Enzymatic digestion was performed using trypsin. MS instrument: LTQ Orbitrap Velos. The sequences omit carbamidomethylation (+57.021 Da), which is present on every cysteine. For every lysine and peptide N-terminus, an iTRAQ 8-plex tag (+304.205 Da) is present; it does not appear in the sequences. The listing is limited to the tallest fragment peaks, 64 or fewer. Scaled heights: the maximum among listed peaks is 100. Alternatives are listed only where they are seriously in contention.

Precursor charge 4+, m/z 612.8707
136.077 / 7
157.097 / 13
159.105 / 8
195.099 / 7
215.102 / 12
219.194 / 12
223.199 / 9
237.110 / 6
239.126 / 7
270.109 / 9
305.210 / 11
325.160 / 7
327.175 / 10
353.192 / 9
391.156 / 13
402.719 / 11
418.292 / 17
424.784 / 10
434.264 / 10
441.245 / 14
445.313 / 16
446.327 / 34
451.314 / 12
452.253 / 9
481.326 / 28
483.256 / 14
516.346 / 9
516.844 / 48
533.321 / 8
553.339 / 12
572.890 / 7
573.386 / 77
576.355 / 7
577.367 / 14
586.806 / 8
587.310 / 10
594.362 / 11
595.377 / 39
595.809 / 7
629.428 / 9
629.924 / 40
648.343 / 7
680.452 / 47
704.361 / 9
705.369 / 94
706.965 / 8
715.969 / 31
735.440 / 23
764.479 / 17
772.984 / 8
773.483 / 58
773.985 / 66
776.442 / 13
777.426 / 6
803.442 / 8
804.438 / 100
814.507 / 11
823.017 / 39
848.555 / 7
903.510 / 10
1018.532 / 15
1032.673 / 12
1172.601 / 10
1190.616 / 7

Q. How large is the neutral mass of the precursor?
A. From (m/z − 1.00728) × 4 we get 2447.454 Da.

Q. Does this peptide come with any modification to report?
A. No modifications to list.

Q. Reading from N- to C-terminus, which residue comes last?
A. Arginine, symbol R.

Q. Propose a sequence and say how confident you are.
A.
#1 LDDGVVDATLLAIAGLKR: near certain

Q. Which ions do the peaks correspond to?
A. 157.097 -> internal GV; 215.102 -> internal VD; 305.210 -> intact tag; 418.292 -> b1; 424.784 -> y5^2; 481.326 -> y6^2; 516.844 -> y7^2; 533.321 -> b2; 573.386 -> y8^2; 629.924 -> y9^2; 648.343 -> b3; 680.452 -> y10^2; 705.369 -> b4; 706.965 -> y11-H2O^2; 715.969 -> y11^2; 764.479 -> y12-H2O^2; 773.483 -> y12^2; 773.985 -> y12^2+i; 776.442 -> a5; 804.438 -> b5; 814.507 -> y13-NH3^2; 823.017 -> y13^2; 848.555 -> y5; 903.510 -> b6; 1018.532 -> b7; 1032.673 -> y7; 1172.601 -> b9-H2O; 1190.616 -> b9